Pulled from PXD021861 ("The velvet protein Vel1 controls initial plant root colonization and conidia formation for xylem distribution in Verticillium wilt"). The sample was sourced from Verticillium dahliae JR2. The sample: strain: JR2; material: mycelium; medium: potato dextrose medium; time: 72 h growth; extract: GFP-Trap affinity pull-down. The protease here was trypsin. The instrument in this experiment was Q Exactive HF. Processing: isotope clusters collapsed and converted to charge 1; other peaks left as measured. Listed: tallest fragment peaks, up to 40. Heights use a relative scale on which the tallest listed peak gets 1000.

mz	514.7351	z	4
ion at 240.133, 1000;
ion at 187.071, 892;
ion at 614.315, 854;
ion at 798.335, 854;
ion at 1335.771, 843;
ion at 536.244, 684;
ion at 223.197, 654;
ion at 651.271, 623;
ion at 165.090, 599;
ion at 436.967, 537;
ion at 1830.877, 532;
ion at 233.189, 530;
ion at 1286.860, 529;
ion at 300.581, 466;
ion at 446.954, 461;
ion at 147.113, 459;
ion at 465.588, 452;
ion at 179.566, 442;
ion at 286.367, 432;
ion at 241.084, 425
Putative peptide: LKADEGEEEEKFDAM[Oxidation]GNK
Estimated confidence: probable
Alternatives: none close
Mods: oxidation on M15 | Formula: C85H134N22O35S | Theoretical neutral mass: 2054.9103 Da | Measured neutral mass: 2054.911 Da | Order not shown by the fragments: L1-G6, E7-K11, A14-N17
Fragment ions:
mz,ion
147.113,y1
536.244,y5
614.315,b6
651.271,y6
798.335,y7